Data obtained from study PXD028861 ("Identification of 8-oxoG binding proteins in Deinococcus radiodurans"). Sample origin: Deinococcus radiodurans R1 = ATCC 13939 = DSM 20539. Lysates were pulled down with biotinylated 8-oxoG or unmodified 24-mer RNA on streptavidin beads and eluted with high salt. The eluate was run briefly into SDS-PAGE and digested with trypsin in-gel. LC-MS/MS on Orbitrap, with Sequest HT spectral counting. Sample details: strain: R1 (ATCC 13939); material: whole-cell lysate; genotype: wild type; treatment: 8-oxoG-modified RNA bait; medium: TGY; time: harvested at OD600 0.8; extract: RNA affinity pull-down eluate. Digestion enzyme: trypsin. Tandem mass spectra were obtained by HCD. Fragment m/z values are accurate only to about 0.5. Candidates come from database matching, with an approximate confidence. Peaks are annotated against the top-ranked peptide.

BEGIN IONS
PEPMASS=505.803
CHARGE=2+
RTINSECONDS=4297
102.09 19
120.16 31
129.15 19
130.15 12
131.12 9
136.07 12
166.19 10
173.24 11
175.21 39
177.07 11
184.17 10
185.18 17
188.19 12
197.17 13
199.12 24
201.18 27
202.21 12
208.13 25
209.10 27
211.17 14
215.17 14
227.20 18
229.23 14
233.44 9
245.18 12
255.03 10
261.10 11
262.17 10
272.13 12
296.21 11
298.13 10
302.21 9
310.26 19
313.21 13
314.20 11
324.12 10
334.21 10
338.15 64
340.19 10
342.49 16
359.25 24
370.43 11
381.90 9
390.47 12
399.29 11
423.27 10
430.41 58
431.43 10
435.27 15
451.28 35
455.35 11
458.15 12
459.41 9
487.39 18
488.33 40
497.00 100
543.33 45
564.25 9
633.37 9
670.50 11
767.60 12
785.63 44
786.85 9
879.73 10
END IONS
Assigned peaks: y1 at 175.21, y3 at 359.25, y4 at 430.41, y5 at 543.33, y7 at 785.63, y7-H2O at 767.60, b2-H2O at 208.13, b2-NH3 at 209.10, b3-NH3 at 338.15, b4-NH3 at 451.28, p-H2O 2+ at 497.00, y4 isotope at 431.43
Best match: QPELLAALR
Estimated confidence: very high, 99%
Runners-up: none
Molecular formula: C45H79N13O13
Calculated monoisotopic mass: 1009.5920 Da
Bond coverage: 5 of 8
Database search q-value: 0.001
Source protein: McrB-related protein (DR_B0143, Q9RZI5)
Order not shown by the fragments: Q1-P2, E3-L4, A7-L8